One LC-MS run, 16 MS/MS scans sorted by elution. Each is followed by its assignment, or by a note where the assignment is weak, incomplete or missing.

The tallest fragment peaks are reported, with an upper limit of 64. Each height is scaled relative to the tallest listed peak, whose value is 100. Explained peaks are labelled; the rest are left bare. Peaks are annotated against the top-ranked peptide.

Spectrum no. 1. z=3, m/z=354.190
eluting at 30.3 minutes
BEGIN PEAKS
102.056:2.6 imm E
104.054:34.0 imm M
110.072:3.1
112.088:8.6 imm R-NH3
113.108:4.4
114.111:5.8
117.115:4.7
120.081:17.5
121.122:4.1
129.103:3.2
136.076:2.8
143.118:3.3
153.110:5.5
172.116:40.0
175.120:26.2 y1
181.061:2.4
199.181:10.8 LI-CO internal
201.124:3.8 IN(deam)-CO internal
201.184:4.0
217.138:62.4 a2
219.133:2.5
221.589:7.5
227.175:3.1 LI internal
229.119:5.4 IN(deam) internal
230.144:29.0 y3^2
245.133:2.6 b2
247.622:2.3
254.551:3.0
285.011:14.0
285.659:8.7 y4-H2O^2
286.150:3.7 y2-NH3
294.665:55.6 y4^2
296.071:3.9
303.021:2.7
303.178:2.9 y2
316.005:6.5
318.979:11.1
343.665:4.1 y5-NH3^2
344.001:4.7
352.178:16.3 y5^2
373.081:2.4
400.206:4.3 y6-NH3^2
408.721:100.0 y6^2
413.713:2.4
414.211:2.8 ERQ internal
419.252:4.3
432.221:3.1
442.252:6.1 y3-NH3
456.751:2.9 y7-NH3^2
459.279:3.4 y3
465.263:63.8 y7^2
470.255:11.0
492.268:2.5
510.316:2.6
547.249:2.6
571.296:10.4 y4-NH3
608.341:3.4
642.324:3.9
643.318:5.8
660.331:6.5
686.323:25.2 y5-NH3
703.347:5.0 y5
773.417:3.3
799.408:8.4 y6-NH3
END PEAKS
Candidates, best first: {"MLIN(deam)ERQR": "99%"}
Modified residues: deamidation on N4
Cleavages seen: 7 of 7
Protein: Sodium/potassium/calcium exchanger 3 (SLC24A3, Q9HC58)
Protein positions: 350-357

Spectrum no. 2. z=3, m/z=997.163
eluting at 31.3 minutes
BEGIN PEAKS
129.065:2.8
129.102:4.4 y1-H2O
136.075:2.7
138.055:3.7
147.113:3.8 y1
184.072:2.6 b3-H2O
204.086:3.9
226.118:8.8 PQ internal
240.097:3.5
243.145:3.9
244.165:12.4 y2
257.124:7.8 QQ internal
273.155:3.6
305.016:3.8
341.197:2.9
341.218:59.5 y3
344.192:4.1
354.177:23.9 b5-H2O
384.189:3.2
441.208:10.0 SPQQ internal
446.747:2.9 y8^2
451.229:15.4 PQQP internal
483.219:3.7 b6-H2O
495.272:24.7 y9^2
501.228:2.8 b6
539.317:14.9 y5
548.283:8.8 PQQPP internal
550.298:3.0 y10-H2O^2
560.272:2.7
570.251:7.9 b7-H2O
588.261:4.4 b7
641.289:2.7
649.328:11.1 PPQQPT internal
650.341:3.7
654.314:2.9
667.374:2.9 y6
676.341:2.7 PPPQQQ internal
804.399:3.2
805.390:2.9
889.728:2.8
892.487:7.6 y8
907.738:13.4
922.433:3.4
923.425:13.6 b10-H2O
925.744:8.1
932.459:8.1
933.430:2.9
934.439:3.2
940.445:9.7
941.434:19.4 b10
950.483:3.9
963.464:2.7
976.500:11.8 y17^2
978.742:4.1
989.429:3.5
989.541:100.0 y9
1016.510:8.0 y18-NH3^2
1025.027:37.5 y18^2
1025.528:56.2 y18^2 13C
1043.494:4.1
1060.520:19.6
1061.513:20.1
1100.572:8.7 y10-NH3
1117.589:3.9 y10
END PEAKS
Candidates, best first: {"GSGVAQ(deam)SPQQPPPQQQQQQPPQQPTPPK": "90%"}
Modified residues: deamidation on Q6
Cleavages seen: 12 of 27
Protein: Phosphofurin acidic cluster sorting protein 1 (PACS1, Q6VY07)
Protein positions: 22-49

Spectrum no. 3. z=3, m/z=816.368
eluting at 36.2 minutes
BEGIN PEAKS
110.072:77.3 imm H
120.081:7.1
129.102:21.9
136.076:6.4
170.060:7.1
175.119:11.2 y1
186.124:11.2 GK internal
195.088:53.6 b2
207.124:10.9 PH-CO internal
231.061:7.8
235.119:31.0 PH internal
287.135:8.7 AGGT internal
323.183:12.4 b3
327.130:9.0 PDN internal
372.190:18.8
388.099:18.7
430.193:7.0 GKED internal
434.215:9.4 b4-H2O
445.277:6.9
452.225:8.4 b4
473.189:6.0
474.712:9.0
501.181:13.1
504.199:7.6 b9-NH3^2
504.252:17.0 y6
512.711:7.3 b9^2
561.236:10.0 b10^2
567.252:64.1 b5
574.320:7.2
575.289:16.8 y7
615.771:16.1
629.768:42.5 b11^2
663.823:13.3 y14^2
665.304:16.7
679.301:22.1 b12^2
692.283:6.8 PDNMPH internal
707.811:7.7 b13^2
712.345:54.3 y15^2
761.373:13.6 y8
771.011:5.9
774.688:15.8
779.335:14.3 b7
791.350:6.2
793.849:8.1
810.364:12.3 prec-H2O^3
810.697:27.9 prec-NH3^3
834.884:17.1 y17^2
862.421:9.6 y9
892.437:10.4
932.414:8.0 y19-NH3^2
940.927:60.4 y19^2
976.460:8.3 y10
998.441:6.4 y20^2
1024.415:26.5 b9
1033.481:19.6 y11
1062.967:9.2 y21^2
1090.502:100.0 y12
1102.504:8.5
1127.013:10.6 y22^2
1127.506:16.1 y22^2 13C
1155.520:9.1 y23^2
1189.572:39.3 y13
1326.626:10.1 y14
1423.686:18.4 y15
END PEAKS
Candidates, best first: {"HGKEDPDNMPHVGGNTWAGGTGGR": "99%"}
Modified residues: none
Cleavages seen: 17 of 23
Protein: von Willebrand factor A domain-containing protein 8 (VWA8, A3KMH1)
Protein positions: 1553-1576

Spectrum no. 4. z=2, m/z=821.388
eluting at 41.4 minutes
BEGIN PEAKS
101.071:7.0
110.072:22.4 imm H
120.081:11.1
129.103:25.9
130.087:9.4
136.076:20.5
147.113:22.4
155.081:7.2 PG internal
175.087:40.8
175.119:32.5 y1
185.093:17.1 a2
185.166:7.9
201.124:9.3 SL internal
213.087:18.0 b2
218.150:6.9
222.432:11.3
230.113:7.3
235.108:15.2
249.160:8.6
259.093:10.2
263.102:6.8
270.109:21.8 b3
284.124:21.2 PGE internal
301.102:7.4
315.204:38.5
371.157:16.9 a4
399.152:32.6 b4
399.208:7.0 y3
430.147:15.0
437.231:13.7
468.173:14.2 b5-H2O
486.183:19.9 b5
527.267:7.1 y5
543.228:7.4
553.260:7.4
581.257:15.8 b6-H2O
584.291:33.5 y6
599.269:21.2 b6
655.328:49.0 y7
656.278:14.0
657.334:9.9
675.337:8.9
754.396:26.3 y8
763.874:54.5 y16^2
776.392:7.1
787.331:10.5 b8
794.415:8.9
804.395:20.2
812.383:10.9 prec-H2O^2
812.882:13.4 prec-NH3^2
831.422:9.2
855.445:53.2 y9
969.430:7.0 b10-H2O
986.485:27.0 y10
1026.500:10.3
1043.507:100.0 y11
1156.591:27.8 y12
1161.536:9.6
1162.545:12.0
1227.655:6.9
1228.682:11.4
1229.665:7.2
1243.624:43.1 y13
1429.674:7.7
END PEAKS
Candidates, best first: {"DPGESLGMTVAGGASHR": "99%"}
Modified residues: none
Cleavages seen: 14 of 16
Protein: E3 ubiquitin-protein ligase LNX (LNX1, Q8TBB1)
Protein positions: 513-529

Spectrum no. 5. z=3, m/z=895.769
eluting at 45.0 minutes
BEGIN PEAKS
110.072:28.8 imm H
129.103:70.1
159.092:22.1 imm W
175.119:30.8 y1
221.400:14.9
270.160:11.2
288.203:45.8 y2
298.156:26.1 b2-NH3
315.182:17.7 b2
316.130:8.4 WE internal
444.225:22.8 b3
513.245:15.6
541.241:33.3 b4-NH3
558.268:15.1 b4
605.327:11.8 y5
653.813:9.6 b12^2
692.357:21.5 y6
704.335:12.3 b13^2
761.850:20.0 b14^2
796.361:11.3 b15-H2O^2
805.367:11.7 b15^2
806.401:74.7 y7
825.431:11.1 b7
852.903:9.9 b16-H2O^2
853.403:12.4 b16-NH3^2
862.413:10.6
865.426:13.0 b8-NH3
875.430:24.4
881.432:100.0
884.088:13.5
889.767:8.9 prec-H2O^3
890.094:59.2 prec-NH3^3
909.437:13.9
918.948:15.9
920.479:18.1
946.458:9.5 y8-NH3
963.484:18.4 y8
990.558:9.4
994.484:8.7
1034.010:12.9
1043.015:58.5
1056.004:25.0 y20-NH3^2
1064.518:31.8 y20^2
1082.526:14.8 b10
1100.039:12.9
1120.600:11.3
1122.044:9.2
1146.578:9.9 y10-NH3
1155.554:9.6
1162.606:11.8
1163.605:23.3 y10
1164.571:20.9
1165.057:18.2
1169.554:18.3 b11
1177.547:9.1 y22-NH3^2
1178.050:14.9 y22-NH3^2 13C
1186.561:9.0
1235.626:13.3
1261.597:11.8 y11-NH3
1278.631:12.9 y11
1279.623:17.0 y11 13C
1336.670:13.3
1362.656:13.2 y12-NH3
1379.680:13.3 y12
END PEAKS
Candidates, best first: {"KWENPGLGAESHTDSLR(cit)NSSTEIR": "99%"}
Modified residues: citrullination on R17
Cleavages seen: 16 of 23
Protein: LIM domain and actin-binding protein 1 (LIMA1, Q9UHB6)
Protein positions: 75-98

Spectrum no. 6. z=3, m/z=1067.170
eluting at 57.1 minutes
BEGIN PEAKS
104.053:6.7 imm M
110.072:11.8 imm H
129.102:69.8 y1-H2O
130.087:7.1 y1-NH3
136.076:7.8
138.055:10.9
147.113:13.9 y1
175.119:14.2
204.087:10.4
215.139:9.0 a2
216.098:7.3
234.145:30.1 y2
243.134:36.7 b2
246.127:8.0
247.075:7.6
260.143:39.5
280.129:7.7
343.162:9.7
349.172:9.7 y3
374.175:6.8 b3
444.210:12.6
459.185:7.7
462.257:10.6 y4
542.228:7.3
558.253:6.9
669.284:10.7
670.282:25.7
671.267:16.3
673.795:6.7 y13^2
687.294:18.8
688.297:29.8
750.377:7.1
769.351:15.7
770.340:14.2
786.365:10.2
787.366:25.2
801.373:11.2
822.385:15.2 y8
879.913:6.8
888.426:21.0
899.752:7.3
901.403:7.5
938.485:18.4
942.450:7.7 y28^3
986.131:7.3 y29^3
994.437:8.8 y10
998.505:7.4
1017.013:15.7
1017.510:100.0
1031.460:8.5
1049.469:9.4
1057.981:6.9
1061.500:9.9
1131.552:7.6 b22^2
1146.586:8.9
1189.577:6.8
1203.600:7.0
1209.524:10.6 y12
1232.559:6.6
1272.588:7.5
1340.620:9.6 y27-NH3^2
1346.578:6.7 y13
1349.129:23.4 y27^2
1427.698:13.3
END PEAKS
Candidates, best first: {"LEMKPGPQAQGLVMEAATHSQGDGSTDLDSK isolated at M+1": "75%", "LEMKPGPQAQ(deam)GLVMEAATHSQGDGSTDLDSK": "5%", "LEMKPGPQ(deam)AQGLVMEAATHSQGDGSTDLDSK": "5%"}
Protein: Dynamin-binding protein (DNMBP, Q6XZF7)
Protein positions: 521-551

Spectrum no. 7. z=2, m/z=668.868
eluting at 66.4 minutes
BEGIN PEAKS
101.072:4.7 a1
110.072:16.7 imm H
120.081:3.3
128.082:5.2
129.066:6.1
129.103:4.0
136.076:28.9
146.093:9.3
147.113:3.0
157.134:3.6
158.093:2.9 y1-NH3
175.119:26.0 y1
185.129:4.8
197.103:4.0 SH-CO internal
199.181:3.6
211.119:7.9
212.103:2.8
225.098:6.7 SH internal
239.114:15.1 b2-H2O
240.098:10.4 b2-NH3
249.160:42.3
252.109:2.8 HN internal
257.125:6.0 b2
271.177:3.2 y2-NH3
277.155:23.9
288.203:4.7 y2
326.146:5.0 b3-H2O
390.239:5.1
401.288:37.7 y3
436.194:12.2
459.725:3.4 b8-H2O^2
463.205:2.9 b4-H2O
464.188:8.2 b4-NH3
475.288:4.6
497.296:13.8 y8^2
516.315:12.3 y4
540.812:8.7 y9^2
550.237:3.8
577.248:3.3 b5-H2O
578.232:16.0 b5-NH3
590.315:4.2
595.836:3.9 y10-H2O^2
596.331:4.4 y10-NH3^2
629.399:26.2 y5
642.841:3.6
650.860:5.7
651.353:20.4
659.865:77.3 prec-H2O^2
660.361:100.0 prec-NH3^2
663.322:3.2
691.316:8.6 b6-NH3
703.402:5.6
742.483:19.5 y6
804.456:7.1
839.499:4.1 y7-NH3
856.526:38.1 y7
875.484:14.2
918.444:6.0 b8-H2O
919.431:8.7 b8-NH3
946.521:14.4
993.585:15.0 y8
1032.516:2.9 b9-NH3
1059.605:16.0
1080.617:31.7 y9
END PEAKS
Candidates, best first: {"QQSHNILDLLR": "99%"}
Modified residues: none
Cleavages seen: 9 of 10
Protein: Organic cation/carnitine transporter 2 (SLC22A5, O76082)
Protein positions: 326-336

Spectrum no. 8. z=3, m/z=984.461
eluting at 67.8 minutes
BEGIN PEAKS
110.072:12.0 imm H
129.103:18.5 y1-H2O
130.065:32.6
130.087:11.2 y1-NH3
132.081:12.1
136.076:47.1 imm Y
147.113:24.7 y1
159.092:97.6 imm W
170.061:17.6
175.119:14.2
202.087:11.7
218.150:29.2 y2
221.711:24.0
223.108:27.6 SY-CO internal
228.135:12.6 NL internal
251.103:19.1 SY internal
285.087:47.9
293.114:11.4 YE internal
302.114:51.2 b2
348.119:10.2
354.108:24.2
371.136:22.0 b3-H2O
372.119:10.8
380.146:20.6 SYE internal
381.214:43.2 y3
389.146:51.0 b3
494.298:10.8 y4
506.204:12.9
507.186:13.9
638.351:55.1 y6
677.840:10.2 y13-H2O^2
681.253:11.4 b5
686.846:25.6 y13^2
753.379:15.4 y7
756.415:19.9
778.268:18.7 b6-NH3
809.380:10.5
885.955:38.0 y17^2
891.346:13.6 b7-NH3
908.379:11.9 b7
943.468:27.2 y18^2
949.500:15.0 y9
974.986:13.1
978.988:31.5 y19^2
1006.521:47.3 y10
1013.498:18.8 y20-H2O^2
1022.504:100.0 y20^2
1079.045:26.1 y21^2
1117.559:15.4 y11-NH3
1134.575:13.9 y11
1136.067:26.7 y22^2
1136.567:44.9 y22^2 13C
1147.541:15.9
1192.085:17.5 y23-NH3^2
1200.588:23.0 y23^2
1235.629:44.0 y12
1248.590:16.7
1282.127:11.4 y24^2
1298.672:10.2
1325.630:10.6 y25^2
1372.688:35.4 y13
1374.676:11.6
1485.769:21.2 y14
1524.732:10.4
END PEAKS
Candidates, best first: {"WDSYENLSADGEVLHTQGPVDGSLYAK": "99%"}
Modified residues: none
Cleavages seen: 21 of 26
Protein: Tensin-3 (TNS3, Q68CZ2)
Protein positions: 330-356

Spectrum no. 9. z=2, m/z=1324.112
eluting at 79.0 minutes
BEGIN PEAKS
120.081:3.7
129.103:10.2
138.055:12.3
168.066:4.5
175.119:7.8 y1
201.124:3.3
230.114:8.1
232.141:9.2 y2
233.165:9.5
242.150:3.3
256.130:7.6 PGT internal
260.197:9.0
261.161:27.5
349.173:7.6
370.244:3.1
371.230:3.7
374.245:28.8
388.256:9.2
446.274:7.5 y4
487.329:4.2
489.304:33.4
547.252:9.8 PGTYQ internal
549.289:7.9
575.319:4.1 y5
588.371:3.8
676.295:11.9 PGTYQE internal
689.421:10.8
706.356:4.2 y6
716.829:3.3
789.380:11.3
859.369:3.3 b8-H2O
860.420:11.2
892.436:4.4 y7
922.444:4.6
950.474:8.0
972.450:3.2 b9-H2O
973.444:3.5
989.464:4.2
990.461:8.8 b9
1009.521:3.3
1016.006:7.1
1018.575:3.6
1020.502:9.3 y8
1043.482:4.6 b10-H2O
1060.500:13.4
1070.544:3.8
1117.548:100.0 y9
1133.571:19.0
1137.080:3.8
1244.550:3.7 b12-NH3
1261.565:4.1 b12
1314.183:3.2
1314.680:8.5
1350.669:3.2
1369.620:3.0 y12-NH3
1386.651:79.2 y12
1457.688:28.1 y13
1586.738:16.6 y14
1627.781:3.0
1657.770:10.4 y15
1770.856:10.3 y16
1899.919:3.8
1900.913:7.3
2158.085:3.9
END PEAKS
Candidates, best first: {"NSPGTYQELAEAPGDPQWMETIGR": "99%"}
Modified residues: none
Cleavages seen: 13 of 23
Protein: Carabin (TBC1D10C, Q8IV04)
Protein positions: 114-137

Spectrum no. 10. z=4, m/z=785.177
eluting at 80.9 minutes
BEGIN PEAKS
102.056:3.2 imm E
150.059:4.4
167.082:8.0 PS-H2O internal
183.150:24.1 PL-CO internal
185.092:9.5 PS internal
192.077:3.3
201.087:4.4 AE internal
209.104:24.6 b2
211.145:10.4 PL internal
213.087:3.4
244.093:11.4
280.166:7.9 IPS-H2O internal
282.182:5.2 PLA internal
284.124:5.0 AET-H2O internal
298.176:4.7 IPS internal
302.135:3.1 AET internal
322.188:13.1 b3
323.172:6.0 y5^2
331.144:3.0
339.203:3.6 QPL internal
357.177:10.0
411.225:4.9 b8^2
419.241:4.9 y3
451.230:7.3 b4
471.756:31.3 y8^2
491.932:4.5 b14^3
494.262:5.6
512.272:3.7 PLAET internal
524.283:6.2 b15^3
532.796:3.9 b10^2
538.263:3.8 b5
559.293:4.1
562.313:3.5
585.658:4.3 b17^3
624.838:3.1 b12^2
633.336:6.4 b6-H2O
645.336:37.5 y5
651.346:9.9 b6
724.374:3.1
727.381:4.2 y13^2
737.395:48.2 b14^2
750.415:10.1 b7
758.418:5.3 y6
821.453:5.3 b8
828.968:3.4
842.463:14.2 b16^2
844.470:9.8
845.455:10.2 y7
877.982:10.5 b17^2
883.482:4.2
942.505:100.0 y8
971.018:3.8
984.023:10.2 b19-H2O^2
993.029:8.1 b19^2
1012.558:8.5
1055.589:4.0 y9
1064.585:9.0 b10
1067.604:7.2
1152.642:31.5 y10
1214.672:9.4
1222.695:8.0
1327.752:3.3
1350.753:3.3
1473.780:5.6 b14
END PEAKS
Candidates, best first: {"AHLESLVASRPSPQPLAETPIPSLPEFPR isolated at M+1": "90%"}
Modified residues: none
Cleavages seen: 20 of 28
Protein: Tensin-1 (TNS1, Q9HBL0)
Protein positions: 795-823

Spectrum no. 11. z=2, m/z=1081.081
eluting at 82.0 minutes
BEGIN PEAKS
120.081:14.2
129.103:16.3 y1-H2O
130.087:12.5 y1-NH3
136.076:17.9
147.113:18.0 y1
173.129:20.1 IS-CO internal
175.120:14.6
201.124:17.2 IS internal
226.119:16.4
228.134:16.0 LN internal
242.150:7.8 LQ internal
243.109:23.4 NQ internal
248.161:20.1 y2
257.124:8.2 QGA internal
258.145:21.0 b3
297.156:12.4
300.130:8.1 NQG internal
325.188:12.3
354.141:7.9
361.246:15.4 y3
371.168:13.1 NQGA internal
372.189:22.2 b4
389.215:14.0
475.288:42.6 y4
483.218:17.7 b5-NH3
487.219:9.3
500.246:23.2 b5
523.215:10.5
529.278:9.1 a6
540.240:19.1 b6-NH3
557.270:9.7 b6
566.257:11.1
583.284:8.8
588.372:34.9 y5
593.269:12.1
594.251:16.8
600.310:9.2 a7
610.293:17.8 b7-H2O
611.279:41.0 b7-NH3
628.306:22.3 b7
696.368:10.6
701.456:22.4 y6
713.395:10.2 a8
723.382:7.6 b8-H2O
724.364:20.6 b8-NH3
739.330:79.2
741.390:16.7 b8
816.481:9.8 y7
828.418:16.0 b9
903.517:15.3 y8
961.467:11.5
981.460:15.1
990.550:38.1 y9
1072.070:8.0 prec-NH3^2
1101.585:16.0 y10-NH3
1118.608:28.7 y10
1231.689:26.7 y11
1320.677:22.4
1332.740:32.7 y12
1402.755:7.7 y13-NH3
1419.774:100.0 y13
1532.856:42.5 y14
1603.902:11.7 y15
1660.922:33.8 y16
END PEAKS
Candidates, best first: {"SGLNQGAISTLQSSDILNLTK isolated at M+1": "90%"}
Modified residues: none
Cleavages seen: 18 of 20
Protein: E3 ubiquitin-protein ligase HECTD1 (HECTD1, Q9ULT8)
Protein positions: 1961-1981

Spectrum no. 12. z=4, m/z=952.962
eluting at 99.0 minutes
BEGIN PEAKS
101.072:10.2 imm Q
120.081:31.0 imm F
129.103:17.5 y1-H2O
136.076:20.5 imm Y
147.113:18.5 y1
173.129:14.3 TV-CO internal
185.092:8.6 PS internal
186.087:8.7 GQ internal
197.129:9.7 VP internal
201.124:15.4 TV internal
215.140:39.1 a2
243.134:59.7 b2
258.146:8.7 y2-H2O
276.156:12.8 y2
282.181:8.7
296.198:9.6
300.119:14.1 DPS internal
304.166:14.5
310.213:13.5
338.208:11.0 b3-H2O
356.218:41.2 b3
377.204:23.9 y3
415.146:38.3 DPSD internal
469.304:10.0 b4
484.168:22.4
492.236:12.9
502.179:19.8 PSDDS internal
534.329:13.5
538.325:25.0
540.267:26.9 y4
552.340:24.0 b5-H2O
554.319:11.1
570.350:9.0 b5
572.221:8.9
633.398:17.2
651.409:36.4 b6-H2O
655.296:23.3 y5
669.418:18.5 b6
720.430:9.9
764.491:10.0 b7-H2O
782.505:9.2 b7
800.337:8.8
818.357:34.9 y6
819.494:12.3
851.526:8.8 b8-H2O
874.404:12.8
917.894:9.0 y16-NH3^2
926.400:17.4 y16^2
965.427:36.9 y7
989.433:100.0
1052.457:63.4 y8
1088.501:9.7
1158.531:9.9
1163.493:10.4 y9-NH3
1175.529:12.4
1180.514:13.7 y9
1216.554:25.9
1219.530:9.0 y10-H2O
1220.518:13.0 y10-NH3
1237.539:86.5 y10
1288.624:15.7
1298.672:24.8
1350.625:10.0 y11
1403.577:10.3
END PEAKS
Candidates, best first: {"ELILTVLSVPPHEADNLDPSDDSLGQSFYDYTEK isolated at M+1": "90%"}
Modified residues: none
Cleavages seen: 18 of 33
Protein: Sorting nexin-27 (SNX27, Q96L92)
Protein positions: 127-160

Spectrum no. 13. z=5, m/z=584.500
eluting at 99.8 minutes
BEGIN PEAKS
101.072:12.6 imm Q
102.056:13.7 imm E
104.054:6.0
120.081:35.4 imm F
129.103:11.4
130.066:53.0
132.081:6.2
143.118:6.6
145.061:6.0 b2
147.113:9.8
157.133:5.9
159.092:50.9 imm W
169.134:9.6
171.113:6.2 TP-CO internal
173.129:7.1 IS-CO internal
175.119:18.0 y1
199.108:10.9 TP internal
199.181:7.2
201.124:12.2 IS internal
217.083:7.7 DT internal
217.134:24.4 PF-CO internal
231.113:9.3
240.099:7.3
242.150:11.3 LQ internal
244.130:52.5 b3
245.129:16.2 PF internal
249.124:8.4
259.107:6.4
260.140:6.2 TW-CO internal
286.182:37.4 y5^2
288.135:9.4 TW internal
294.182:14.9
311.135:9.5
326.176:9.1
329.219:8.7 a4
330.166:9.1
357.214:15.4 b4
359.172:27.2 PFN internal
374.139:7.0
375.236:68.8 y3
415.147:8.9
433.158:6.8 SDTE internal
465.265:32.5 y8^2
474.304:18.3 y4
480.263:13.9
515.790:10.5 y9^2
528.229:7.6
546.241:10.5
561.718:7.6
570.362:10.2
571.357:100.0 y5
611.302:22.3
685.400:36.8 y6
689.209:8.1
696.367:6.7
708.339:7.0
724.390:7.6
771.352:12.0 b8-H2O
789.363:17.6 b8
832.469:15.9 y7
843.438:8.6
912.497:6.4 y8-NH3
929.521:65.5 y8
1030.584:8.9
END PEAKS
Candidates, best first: {"SGVISDTELQQALSNGTWTPFNPVTVR isolated at M+1": "85%", "none of these": "15%"}
Modified residues: none
Cleavages seen: 12 of 26
Protein: Programmed cell death protein 6 (PDCD6, O75340)
Protein positions: 40-66

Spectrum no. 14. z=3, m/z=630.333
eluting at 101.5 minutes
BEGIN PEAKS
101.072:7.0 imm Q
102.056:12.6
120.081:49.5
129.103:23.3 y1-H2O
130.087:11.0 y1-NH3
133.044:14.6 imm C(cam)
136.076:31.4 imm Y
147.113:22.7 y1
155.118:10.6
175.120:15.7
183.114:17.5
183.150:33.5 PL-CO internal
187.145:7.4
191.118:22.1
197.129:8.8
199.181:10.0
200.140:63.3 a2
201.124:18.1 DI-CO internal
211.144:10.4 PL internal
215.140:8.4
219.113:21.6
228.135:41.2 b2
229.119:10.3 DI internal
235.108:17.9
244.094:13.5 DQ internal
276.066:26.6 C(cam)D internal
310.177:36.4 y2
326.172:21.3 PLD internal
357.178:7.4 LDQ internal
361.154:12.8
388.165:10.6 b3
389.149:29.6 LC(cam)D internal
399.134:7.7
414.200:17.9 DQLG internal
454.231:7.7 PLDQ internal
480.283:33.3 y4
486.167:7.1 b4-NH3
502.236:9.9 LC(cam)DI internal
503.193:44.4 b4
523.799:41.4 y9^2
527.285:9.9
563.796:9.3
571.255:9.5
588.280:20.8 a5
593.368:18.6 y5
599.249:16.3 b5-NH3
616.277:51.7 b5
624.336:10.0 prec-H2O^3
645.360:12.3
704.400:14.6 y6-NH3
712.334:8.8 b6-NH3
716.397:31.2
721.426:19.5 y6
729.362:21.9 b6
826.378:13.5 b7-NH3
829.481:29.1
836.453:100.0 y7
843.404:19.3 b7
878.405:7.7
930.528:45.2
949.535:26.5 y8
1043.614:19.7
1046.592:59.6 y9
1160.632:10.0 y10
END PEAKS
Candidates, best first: {"NLC(cam)DILNPLDQLGIYK": "99%"}
Modified residues: carbamidomethylation on C3
Cleavages seen: 13 of 15
Protein: Peroxisomal membrane protein 11A (PEX11A, O75192)
Protein positions: 201-216

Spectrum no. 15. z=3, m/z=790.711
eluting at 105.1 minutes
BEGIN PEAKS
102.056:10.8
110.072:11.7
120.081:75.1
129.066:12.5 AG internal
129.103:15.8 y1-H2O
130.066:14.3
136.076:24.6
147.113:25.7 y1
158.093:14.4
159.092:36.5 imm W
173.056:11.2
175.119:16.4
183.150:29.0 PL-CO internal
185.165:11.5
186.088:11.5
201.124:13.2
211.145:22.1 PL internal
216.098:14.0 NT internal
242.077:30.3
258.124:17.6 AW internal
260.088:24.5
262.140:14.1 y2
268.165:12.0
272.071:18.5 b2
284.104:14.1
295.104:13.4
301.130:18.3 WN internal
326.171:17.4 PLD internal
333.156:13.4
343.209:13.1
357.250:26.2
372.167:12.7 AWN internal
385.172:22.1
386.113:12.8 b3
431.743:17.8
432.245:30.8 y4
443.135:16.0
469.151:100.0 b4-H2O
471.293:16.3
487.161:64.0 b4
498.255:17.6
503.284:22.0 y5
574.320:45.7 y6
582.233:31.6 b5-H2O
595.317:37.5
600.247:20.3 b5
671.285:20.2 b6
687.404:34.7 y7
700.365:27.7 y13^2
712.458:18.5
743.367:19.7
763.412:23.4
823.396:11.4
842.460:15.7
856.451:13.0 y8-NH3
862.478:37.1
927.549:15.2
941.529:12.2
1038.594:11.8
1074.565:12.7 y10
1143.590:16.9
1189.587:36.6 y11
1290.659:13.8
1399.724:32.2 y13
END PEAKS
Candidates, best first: {"(pyro)-QC(cam)NTLAWNPLDSNWLAAGLDK": "99%"}
Modified residues: cyclisation to pyroglutamate on the N-terminus and carbamidomethylation on C2
Cleavages seen: 14 of 20
Protein: GATOR2 complex protein MIOS (MIOS, Q9NXC5)
Protein positions: 115-135

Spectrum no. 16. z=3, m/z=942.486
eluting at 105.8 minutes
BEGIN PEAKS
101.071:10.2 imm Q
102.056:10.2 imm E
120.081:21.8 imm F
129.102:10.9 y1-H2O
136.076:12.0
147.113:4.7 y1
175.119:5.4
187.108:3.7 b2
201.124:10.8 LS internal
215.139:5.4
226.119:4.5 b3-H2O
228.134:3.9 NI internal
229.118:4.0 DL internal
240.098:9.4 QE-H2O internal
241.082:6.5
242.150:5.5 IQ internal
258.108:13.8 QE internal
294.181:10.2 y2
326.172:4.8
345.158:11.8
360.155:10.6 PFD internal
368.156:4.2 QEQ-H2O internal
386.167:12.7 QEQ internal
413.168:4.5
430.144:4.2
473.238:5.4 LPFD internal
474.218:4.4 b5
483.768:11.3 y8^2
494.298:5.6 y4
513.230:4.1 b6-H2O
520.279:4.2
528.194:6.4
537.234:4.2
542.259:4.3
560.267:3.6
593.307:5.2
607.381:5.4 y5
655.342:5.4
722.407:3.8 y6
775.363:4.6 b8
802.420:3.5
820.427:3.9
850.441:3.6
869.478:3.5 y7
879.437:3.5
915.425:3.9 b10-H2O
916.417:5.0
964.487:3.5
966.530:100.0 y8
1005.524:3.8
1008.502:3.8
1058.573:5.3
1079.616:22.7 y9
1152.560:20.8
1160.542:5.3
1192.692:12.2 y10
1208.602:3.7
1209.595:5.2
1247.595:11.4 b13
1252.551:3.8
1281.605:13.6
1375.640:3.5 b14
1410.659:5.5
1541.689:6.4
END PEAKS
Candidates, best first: {"VSGTEGPFGTSNIQEQLLPFDLSIFK isolated at M+1": "90%"}
Modified residues: none
Cleavages seen: 14 of 25
Protein: Nischarin (NISCH, Q9Y2I1)
Protein positions: 192-217

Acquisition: The sample analysed here came from Homo sapiens. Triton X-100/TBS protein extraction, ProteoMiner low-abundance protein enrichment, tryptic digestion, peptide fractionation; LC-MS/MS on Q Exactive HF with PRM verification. Digested with trypsin. Note that fragmentation was by HCD.